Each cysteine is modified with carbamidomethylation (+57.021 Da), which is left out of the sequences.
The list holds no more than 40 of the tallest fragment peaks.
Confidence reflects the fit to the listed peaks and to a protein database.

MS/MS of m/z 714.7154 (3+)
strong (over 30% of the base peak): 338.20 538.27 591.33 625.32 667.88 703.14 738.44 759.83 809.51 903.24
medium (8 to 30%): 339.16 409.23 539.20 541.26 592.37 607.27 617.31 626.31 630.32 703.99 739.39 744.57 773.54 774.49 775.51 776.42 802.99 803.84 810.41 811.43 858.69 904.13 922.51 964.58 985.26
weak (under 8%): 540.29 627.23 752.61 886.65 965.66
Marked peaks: y2 +YR (338.20), y3 +A (409.23), y4 +E (538.27), y5 +S (625.32), y6 +L (738.44), y7 +A (809.51), y8 +L (922.51), y14^2+ (776.42), b5 (591.33), b8 +PYL (964.58), b13^2+ (703.14), b14^2+ +L (759.83), b15^2+ +S (802.99), b17^2+ +EA (903.24), y5-H2O (607.27), b16-H2O^2+ (858.69), y4 13C (539.20), b5 13C (592.37), y5 13C (626.31), y6 13C (739.39), y7 13C (810.41)
Interpretation: YSLLNPYLGAQLALSEAYR, almost certain, 99%
Mods: none | Calculated mass: 2141.1157 Da | Matched intensity: 73% | Backbone bonds with an ion: 9 of 18 | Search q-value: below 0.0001 | Protein match: Phosphoribosylformylglycinamidine synthase subunit PurL (purL, A0A9X5R4J5) | Taxon: Cutibacterium granulosum

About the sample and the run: Taxonomy: Cutibacterium granulosum DSM 20700. Proteins were digested with trypsin. For these measurements the instrument was Orbitrap Fusion Lumos and fragmentation was done by CID. MS2 resolution: low (0.5 m/z tolerance).